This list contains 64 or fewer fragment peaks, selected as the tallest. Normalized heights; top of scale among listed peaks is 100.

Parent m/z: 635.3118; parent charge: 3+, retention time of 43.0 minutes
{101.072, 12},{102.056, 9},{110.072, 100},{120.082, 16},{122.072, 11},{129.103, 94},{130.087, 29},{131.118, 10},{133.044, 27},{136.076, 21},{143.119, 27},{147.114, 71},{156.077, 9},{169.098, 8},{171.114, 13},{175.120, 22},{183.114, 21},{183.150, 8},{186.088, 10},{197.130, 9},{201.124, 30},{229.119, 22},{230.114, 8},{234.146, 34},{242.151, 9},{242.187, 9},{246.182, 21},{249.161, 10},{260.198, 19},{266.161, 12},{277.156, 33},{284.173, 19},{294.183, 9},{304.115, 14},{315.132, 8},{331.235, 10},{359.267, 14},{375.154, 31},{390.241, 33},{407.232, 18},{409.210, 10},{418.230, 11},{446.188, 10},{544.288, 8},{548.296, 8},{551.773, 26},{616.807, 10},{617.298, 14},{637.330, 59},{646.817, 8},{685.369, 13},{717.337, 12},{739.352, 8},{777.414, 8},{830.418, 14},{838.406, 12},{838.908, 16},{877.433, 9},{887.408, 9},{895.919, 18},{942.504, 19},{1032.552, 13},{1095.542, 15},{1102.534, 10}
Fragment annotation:
- y1, 147.114
- y2, 284.173
- y6, 717.337
- y7, 830.418
- y9, 1095.542
- y10++, 616.807
- y14++, 838.406
- y15++, 895.919
- b2, 229.119
- y1-H2O, 129.103
- y1-NH3, 130.087
- y2-H2O, 266.161
- y15-NH3++, 887.408
- a2, 201.124
- immonium Q, 101.072
- immonium H, 110.072
- y14++ 13C, 838.908
Likeliest peptide: LDDNTLHHQLTSNMHK
Confidence: high
Mods: none; Chemical formula: C79H126N26O27S; Mass error: +6.8 ppm; Matched intensity: 40%; Bond coverage: 8 of 15; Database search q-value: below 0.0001; Precursor neutral mass: 1902.914 Da

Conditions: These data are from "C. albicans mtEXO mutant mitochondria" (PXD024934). The sample was obtained from Candida albicans. Conditions of this sample: material: isolated mitochondria; extract: FASP trypsin digest. Protein cleavage by trypsin. Mass spectrometer: LTQ Orbitrap Elite. Fragmentation method: HCD.